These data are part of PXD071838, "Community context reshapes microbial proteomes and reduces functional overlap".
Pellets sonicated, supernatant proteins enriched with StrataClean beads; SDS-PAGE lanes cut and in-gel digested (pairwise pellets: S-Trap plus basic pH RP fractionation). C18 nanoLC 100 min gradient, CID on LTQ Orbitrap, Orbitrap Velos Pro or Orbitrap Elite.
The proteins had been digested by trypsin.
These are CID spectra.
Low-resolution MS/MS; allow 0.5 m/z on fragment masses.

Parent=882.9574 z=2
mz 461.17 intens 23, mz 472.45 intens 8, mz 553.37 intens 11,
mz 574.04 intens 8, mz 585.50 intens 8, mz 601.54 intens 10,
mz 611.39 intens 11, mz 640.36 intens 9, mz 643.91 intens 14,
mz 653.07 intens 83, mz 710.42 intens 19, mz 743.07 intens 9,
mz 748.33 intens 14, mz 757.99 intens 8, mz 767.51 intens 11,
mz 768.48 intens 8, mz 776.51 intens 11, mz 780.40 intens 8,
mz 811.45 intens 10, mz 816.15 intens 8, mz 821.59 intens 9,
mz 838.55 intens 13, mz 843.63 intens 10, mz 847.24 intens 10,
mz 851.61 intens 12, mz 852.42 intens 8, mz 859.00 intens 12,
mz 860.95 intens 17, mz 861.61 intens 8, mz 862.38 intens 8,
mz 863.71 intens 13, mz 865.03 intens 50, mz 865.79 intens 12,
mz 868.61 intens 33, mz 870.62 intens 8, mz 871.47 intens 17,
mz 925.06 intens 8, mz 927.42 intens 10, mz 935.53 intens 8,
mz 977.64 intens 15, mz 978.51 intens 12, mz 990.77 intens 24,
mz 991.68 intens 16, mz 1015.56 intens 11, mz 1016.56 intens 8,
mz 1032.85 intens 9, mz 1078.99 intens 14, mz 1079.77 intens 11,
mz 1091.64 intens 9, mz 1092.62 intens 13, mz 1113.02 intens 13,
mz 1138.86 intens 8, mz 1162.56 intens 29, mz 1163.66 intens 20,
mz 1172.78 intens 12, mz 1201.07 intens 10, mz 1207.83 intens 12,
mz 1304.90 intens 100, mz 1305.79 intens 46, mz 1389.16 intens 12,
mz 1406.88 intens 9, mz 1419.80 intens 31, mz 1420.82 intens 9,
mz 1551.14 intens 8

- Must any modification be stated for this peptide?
  The answer is no.

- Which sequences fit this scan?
  LTMDPETTQFELLVK (firm)

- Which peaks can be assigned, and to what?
  b4 (461.17); y4 (472.45); y5 (601.54); y11++ (653.07); y12++ (710.42); y6 (748.33); b8-H2O (871.47); y8 (977.64); y10 (1207.83); y11 (1304.90); y11 M+1 (1305.79); b12 (1406.88); y12 (1419.80); y12 M+1 (1420.82)

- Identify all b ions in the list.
  b4 and b12.